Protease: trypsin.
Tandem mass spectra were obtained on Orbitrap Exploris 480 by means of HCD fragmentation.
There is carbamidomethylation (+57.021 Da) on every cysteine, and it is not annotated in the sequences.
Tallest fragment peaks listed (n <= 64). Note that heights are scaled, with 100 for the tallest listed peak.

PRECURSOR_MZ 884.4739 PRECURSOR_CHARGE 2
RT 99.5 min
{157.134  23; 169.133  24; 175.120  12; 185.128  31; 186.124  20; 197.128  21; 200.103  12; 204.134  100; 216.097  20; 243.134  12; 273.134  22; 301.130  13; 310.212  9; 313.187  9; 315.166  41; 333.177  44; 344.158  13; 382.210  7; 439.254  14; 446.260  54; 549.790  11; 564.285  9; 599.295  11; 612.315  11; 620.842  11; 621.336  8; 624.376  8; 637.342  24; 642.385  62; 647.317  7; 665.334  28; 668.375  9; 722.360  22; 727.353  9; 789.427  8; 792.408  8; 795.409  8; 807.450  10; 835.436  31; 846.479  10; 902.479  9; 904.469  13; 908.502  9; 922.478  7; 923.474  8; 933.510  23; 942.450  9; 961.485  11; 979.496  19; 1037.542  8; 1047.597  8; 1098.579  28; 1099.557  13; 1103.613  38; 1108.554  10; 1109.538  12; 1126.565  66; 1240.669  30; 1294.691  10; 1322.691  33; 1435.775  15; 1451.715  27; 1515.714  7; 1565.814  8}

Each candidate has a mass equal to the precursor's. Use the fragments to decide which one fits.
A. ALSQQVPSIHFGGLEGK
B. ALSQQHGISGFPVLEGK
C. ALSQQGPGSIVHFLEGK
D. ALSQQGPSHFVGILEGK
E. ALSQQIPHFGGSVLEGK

B, namely ALSQQHGISGFPVLEGK. In terms of matched b and y ions, the counts are 9 for A, 20 for B, 9 for C, 9 for D and 11 for E.

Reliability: 98%
Fragment annotation: 157.13 a2, 169.13 int(PV-28), 185.13 b2, 186.12 y2-18, 197.13 int(PV), 204.13 y2, 216.10 int(SQ), 243.13 int(LE), 310.21 int(PVL), 315.17 y3-18, 333.18 y3, 344.16 int(SQQ), 382.21 b4-18, 439.25 int(PVLE), 446.26 y4, 612.32 b12^2, 620.84 y12^2, 624.38 y6-18, 637.34 a6, 642.39 y6, 647.32 b6-18, 665.33 b6, 722.36 b7, 792.41 y15^2, 807.45 a8, 835.44 b8, 846.48 y8, 904.47 b9-18, 922.48 b9, 923.47 b9 iso1, 933.51 y9, 961.49 b10-18, 979.50 b10, 1103.61 y11, 1108.55 b11-18, 1109.54 b11-17, 1126.57 b11, 1240.67 y12, 1294.69 a13, 1322.69 b13, 1435.78 b14, 1565.81 y15-18